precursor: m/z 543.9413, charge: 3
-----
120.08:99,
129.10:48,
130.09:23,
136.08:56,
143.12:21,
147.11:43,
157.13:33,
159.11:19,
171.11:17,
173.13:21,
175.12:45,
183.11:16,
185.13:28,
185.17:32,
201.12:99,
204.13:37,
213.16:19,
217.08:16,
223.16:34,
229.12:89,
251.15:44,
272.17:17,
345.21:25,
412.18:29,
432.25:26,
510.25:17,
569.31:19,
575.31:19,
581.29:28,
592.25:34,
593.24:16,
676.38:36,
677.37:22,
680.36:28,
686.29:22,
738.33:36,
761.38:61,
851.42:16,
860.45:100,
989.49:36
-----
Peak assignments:
mz,ion
147.11,y1 +K
204.13,y2 +G
432.25,y4 +LD
569.31,y5 +H
251.15,b2 +HL
129.10,y1-H2O
130.09,y1-NH3
223.16,a2
120.08,imm F
136.08,imm Y
Peptide candidates:
- HLYDFTGNLHLDGK [fairly confident]
Elemental formula: C74H108N20O22
Precursor mass error: +4.5 ppm
Share of listed intensity explained: 30%
Bond coverage: 5 of 13
Species: Mus musculus
Order not shown by the fragments: H1-L2, Y3-L9, L11-D12

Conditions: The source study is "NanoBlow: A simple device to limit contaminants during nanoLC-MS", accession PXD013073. Material from Mus musculus was analysed. The sample: material: brain tryptic digest; dose: 100 ng peptide injected. Proteolytic enzyme: trypsin. MS/MS on Q Exactive, fragmentation by HCD.